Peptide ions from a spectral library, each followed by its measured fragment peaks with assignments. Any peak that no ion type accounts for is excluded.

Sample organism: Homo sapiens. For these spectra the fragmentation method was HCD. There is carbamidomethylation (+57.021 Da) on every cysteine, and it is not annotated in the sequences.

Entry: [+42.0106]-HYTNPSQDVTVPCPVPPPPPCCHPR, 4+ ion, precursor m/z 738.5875
607.780=100 [y10++]
834.882=71 [y14++ M+1]
834.380=56 [y14++]
1214.552=55 [y10]
454.211=53 [VPCP internal]
1284.585=52 [b11]
258.090=40 [PC internal]
556.924=32 [y14+++ M+1]
584.255=29 [b10-H2O++]
1167.507=26 [b10-H2O]
556.589=20 [y14+++]
510.727=18 [y8++]
593.260=17 [b10++]
985.401=16 [b8]
923.397=15 [y7]
558.229=15 [b4]
1266.566=14 [b11-H2O]
1185.510=13 [b10]
559.251=12 [y9++]
1020.445=11 [y8]
633.786=10 [b11-H2O++]
493.204=10 [b8++]
870.370=10 [b7]
1117.497=10 [y9]
826.338=9 [y6]
551.263=7 [PCPVP internal]
705.834=7 [y12++]
230.095=6 [PC-CO internal]
934.447=6 [y16++]
542.736=6 [b9++]
1084.463=5 [b9]
1410.664=5 [y12]
742.310=5 [b6]
462.204=5 [y7++]
362.655=4 [b6-H2O++]
355.142=4 [PCP internal]
883.928=3 [y15++]
405.524=3 [y10+++]
426.687=3 [b7-H2O++]
484.686=2 [b8-NH3++]
Reliability: confident